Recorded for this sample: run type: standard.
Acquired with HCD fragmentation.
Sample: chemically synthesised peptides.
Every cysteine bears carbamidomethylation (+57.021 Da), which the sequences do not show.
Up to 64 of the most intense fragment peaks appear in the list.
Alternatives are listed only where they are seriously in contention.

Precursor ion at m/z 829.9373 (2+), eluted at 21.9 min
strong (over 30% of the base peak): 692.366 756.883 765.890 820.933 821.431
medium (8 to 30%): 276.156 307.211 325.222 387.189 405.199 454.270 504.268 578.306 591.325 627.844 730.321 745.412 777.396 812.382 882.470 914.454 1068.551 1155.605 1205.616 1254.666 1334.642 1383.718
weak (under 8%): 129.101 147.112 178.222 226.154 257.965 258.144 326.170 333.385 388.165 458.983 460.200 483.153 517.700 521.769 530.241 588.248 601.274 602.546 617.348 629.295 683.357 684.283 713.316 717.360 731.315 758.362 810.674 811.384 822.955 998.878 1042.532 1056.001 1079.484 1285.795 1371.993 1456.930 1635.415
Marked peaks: y1 +K 147.112 | y2 +E 276.156 | y3 +E 405.199 | y4 +V 504.268 | y5 +L 617.348 | y6 +Q 745.412 | y7 +H 882.470 | y8 +W 1068.551 | y9 +H 1205.616 | y10 +E 1334.642 | y11++ +V 717.360 | y12++ +P 765.890 | b2 +KP 226.154 | b3 +V 325.222 | b4 +E 454.270 | b5 +H 591.325 | b6 +W 777.396 | b7 +H 914.454 | b8 +Q 1042.532 | b8++ 521.769 | b9 +L 1155.605 | b9++ 578.306 | b10 +V 1254.666 | b10++ 627.844 | b11 +E 1383.718 | b11++ 692.366 | b12++ +E 756.883 | y1-H2O 129.101 | y2-H2O 258.144 | y3-H2O 387.189 | y3-NH3 388.165 | b3-H2O 307.211 | b11-H2O++ 683.357 | precursor-H2O++ 820.933 | precursor-NH3++ 821.431 | internal-PVE 326.170
Possible peptides:
#1 KPVEHWHQLVEEK | 99%
Modifications: none
Formula: C76H115N21O21
Monoisotopic mass: 1657.8576 Da
Error: +1.5 ppm
Matched intensity: 79%
Bond coverage: 12 of 12
Order not fixed by the main ion series: none